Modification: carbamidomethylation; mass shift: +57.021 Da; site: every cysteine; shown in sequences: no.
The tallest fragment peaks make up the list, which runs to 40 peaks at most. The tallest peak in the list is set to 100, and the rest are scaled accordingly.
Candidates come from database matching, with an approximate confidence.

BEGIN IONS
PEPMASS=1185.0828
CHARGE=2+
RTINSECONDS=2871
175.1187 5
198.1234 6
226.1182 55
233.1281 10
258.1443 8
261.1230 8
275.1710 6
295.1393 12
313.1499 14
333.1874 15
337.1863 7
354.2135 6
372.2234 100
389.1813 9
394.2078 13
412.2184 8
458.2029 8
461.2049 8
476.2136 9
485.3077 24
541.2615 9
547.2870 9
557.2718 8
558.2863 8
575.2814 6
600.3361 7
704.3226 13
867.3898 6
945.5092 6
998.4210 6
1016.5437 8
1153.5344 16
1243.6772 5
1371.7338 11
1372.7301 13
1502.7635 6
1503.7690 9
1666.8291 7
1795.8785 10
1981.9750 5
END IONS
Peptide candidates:
1. YPQSVEYMGANIATMLDIPQK	0.99
Modifications: none
Chemical formula: C105H165N25O33S2
Theoretical neutral mass: 2368.1443 Da
Share of listed intensity explained: 83%
Backbone bonds with an ion: 14 of 20
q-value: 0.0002
Species: Methanothermobacter thermautotrophicus
Order taken from the database: Y1-P2, G9-A10, N11-I12, T14-L16, Q20-K21
Annotation: 198.1234 -> PQ-CO internal; 226.1182 -> PQ internal; 233.1281 -> a(2); 258.1443 -> y(2)-NH3; 261.1230 -> b(2); 275.1710 -> y(2); 295.1393 -> PQS-H2O internal; 313.1499 -> PQS internal; 354.2135 -> y(3)-H2O; 372.2234 -> y(3); 389.1813 -> b(3); 412.2184 -> PQSV internal; 458.2029 -> b(4)-H2O; 461.2049 -> TMLD internal; 476.2136 -> b(4); 485.3077 -> y(4); 541.2615 -> PQSVE internal; 547.2870 -> a(5); 557.2718 -> b(5)-H2O; 575.2814 -> b(5); 600.3361 -> y(5); 704.3226 -> b(6); 867.3898 -> b(7); 945.5092 -> y(8); 998.4210 -> b(8); 1016.5437 -> y(9); 1243.6772 -> y(11); 1371.7338 -> y(13); 1372.7301 -> y(13) M+1; 1502.7635 -> y(14); 1503.7690 -> y(14) M+1

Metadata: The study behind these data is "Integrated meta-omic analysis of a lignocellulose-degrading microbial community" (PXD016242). Sample details: organism: SEM1b microbial consortium (Ruminiclostridium thermocellum, Coprothermobacter proteolyticus, Methanothermobacter thermautotrophicus and others); material: cells from culture; medium: spruce cellulose medium; time: 18 h. Digestion enzyme: trypsin. MS/MS on Q Exactive, fragmentation by HCD.